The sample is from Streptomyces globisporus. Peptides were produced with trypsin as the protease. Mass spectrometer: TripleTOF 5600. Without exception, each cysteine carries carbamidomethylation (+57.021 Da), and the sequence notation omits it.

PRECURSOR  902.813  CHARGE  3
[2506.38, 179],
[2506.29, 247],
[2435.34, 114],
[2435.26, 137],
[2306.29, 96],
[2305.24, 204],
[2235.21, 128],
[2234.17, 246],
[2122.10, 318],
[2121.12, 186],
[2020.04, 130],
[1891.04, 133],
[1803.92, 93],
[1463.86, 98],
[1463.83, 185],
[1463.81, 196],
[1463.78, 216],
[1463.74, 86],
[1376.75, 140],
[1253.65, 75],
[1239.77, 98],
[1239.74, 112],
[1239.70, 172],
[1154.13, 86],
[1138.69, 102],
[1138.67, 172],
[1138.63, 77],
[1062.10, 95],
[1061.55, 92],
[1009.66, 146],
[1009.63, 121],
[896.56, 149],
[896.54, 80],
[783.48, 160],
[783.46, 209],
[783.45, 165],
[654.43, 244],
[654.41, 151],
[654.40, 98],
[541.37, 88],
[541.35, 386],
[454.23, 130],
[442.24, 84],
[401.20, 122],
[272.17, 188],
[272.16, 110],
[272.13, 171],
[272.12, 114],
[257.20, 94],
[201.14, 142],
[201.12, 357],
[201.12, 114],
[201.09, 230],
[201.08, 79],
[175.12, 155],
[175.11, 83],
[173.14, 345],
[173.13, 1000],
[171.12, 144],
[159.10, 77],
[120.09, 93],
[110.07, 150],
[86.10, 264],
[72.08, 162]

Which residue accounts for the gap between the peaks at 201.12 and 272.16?
The peaks are 71.04 apart, matching alanine (A) with residue mass 71.04.

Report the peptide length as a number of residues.
25 amino acid residues.

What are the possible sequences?
TVAEALTELDSLSHTELLELPVVAR
ID confidence: highly likely, 90%

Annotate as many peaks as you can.
72.08 imm V | 86.10 imm L/I | 171.12 internal VA | 173.13 a2 | 175.12 y1 | 201.09 internal AE | 201.12 b2 | 272.16 b3 | 454.23 b5-H2O | 541.35 y5 | 654.43 y6 | 783.48 y7 | 896.56 y8 | 1009.63 y9 | 1138.69 y10 | 1239.74 y11 | 1253.65 y23++ | 1463.83 y13 | 2122.10 y19 | 2235.21 y20 | 2306.29 y21 | 2435.34 y22 | 2506.38 y23

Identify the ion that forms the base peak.
At m/z 173.13: a2, corresponding to the first 2 residues (TV), charge 1+, minus CO.

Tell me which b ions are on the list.
b2 and b3.

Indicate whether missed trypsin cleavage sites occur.
No missed sites.